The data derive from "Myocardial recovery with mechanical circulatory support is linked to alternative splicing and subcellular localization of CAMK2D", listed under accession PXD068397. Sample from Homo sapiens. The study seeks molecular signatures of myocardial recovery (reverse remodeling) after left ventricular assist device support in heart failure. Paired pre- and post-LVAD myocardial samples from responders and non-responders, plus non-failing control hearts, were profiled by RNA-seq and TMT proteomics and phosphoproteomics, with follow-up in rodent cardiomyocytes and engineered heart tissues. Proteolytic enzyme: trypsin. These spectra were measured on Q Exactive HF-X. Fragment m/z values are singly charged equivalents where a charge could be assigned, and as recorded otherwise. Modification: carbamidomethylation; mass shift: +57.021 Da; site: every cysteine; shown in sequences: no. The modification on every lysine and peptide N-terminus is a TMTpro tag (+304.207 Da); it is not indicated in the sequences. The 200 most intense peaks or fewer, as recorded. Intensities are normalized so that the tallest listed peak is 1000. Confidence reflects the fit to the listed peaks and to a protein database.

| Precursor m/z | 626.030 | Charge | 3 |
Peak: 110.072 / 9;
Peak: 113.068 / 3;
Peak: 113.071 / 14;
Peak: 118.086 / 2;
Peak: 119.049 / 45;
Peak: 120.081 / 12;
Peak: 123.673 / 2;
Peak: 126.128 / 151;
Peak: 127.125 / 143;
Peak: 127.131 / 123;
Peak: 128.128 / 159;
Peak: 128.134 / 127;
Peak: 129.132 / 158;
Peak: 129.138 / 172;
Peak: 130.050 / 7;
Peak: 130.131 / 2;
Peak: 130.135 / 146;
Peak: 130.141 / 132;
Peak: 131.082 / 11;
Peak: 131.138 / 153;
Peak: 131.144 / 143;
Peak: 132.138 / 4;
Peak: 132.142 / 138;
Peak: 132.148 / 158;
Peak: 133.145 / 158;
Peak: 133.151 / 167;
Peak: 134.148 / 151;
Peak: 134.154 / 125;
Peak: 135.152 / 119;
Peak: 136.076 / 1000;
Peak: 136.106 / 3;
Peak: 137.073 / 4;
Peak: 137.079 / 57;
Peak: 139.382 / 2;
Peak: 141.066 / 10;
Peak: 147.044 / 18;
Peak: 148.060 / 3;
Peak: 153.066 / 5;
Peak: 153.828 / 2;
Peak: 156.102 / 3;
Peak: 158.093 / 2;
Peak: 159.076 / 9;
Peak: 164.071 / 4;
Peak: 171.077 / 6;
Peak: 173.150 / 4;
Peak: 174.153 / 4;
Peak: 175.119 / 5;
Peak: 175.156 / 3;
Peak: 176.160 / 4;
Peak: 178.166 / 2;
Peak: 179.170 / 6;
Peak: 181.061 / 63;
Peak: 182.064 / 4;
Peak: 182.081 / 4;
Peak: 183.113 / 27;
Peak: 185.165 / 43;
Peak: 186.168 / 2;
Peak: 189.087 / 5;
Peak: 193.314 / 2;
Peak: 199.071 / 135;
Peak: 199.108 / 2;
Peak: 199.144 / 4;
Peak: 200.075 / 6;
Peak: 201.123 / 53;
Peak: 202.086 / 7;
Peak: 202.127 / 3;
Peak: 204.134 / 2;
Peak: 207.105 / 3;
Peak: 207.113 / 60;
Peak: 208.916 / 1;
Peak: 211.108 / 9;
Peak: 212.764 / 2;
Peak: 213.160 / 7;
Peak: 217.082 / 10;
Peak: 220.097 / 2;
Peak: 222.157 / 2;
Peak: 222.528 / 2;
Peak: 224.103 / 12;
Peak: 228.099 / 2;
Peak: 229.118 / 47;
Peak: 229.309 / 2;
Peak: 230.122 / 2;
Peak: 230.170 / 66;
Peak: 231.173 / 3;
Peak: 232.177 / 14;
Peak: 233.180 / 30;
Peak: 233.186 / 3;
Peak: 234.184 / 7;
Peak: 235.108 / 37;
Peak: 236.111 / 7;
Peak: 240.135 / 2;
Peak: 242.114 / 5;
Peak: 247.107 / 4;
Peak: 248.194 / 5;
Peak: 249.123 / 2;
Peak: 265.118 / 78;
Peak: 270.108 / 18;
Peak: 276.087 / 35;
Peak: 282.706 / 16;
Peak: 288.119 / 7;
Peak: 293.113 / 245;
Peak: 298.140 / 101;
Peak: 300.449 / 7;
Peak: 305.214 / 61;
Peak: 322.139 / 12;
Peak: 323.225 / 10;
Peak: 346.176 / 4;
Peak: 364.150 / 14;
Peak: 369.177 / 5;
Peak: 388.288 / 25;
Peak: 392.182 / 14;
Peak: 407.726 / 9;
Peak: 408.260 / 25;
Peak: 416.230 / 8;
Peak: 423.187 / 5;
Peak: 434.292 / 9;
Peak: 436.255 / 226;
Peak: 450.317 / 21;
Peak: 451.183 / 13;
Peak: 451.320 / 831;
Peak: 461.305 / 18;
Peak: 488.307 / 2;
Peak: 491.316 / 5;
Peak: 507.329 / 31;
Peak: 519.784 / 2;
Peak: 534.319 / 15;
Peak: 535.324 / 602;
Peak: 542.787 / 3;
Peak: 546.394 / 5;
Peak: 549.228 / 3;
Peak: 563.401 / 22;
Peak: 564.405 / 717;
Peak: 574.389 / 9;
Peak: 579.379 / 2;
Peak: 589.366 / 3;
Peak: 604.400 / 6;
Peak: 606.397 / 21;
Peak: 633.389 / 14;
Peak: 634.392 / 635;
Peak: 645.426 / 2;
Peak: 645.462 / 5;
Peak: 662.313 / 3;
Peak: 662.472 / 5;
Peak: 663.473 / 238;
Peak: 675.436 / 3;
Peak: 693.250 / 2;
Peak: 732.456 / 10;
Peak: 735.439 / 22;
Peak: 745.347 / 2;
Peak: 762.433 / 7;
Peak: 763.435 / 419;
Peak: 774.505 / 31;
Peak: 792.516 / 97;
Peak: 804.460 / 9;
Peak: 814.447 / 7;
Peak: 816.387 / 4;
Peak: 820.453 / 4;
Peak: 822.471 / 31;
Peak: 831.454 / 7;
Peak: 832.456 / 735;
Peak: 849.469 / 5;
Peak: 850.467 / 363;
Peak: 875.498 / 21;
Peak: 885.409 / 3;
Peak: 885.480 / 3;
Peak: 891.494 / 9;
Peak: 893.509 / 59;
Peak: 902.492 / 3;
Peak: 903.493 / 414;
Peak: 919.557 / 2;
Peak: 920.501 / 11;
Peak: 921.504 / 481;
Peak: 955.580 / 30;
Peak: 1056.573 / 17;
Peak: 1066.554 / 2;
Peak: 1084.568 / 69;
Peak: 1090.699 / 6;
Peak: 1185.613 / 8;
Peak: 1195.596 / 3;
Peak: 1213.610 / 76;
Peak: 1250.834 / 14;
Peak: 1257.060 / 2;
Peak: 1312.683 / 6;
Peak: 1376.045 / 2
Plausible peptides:
* MVVESAYEVIK [99%]
Modifications: only the fixed ones | Molecular formula: C73[13C]14H144N14[15N]4O24S | Share of listed intensity explained: 92% | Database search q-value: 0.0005 | From protein: L-lactate dehydrogenase B chain (LDHB, P07195) | Location: 234-244 | Protein's organism: Homo sapiens
Annotation: imm Y at 136.076, y1 at 451.320, b5-H2O at 832.456, y2 at 564.405, b3 at 634.392, b2 at 535.324, b6 at 921.504, b4 at 763.435, b6-H2O at 903.493, b5 at 850.467, YE internal at 293.113, y3 at 663.473, b1 at 436.255, reporter ion at 129.138, reporter ion at 133.151, reporter ion at 128.128, reporter ion at 129.132, reporter ion at 133.145, reporter ion at 132.148, reporter ion at 131.138, reporter ion at 126.128, reporter ion at 134.148, reporter ion at 130.135, reporter ion at 127.125, reporter ion at 131.144, reporter ion at 132.142, ES-H2O internal at 199.071, reporter ion at 130.141, reporter ion at 128.134, reporter ion at 134.154, reporter ion at 127.131, reporter ion at 135.152, y4 at 792.516, YE-CO internal at 265.118, b8 at 1213.610, b7 at 1084.568, intact tag at 305.214, AY-CO internal at 207.113, a6 at 893.509, imm Y iso1 at 137.079, VE-CO internal at 201.123, VE internal at 229.118, VI-CO internal at 185.165, AY internal at 235.108, y4-H2O at 774.505, a5 at 822.471, a2 at 507.329, y5 at 955.580, a1 at 408.260, a4 at 735.439, a3 at 606.397, ESA-H2O internal at 270.108, a7 at 1056.573, y2^2 at 282.706, AYE internal at 364.150, YEV internal at 392.182, ESAY internal at 451.183, SAY internal at 322.139, SA-CO internal at 131.082, SA-H2O internal at 141.066, ES internal at 217.082, y1-NH3 at 434.292, SA internal at 159.076, VE-H2O internal at 211.108, a8 at 1185.613, VI internal at 213.160, ESA internal at 288.119, AY internal iso1 at 236.111, ES-H2O internal iso1 at 200.075, b9 at 1312.683, y2-H2O at 546.394, ES-CO internal at 189.087, y3-H2O at 645.462, reporter ion at 132.138, VV internal at 199.144, b8-H2O at 1195.596, VE-CO internal iso1 at 202.127, b7-H2O at 1066.554, VI-CO internal iso1 at 186.168, VE internal iso1 at 230.122, reporter ion at 130.131